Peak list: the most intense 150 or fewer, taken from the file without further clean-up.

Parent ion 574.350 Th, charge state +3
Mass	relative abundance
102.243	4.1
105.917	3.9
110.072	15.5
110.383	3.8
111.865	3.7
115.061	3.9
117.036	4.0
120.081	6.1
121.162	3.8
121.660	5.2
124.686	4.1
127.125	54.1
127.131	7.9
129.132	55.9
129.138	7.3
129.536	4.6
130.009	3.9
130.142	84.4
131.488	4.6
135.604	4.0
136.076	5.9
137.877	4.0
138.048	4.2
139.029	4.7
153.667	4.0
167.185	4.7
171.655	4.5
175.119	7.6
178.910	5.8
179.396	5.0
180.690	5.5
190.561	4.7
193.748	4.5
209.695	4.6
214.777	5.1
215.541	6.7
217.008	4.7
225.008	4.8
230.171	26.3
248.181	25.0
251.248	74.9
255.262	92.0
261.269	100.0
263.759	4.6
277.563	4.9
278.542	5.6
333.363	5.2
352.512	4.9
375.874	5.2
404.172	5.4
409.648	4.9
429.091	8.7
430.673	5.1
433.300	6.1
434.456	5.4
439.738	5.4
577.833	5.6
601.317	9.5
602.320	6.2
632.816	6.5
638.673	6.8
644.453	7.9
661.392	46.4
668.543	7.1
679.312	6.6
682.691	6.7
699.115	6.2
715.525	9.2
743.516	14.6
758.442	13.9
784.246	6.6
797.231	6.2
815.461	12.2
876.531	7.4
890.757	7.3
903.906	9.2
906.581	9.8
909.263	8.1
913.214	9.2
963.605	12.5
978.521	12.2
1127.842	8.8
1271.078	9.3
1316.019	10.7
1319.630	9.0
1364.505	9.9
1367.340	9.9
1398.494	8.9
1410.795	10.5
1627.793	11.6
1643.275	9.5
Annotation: 433.300 y2 +GK[TMT6plex]; 661.392 y4 +PM; 758.442 y5 +P; 815.461 y6 +G; 978.521 y7 +Y; 644.453 b2 +[TMT6plex]-K[TMT6plex]G; 743.516 b3 +V; 906.581 b4 +Y; 963.605 b5 +G; 715.525 a3; 136.076 immonium Y; 230.171 tag ion; 127.125 reporter; 127.131 reporter; 129.132 reporter; 129.138 reporter; 130.142 reporter
Suggested sequence: [TMT6plex]-K[TMT6plex]GVYGPPMGK[TMT6plex] (firm)
Modified residues: a TMT 6/10/11-plex tag on the N-terminus, a TMT 6/10/11-plex tag on K1 and a TMT 6/10/11-plex tag on K10 | Molecular formula: C71[13C]12H136N15[15N]3O18S | Calculated monoisotopic mass: 1720.0314 Da | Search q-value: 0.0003 | Neutral mass: 1720.028 Da | Stretches of unproven order: K1-G2, P7-M8, G9-K10

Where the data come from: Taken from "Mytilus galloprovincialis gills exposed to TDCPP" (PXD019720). The origin of the sample is Mytilus galloprovincialis. The sample: run type: fraction series; material: gills; mixed conditions: control, solvent control (acetone) and TDCPP 10 µg/L at 7 and 28 days; extract: high pH reversed-phase peptide fraction; fraction: fraction 8. Protease: trypsin. Instrument | LTQ Orbitrap Elite.